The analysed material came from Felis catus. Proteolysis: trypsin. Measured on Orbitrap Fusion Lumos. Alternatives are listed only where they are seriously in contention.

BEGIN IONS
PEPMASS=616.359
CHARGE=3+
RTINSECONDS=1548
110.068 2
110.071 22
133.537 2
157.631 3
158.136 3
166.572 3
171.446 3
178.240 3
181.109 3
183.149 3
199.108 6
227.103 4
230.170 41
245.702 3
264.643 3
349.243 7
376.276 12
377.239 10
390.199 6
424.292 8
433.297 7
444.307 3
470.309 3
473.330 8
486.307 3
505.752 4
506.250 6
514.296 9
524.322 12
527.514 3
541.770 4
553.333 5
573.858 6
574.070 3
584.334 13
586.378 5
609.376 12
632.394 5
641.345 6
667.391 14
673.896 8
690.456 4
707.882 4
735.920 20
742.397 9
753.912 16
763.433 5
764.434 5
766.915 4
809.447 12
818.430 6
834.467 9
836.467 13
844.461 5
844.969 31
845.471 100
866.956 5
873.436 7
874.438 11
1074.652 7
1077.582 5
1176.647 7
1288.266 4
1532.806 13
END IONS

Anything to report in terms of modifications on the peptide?
Yes. The peptide carries the following: a TMT 6/10/11-plex tag on the N-terminus, a TMT 6/10/11-plex tag on K8 and a TMT 6/10/11-plex tag on K10.

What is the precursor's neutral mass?
1846.055 Da, the result of (m/z minus 1.00728) times 3.

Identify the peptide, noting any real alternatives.
[TMT6plex]-FHVEEEGK[TMT6plex]GK[TMT6plex]
Match confidence: almost certain, 99%
Lower-ranked matches: none found

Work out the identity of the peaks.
{"imm. H": 110.071, "cleaved tag": 230.170, "a1": 349.243, "y1": 376.276, "b1": 377.239, "y4(2+)": 424.292, "y2": 433.297, "a2": 486.307, "b2": 514.296, "y6(2+)": 553.333, "y8(2+)": 667.391, "b8(2+)": 707.882, "y9(2+)": 735.920}

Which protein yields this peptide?
Phosphoglycerate kinase (PGK1, A0ABI7VS88), residues 124 to 133.

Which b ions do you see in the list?
b1, b2 and b8.

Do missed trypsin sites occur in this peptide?
Yes; the enzyme missed 1, after K8.

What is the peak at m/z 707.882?
Ion b8(2+) is the peak at m/z 707.882: the first 8 residues (FHVEEEGK), charge 2+.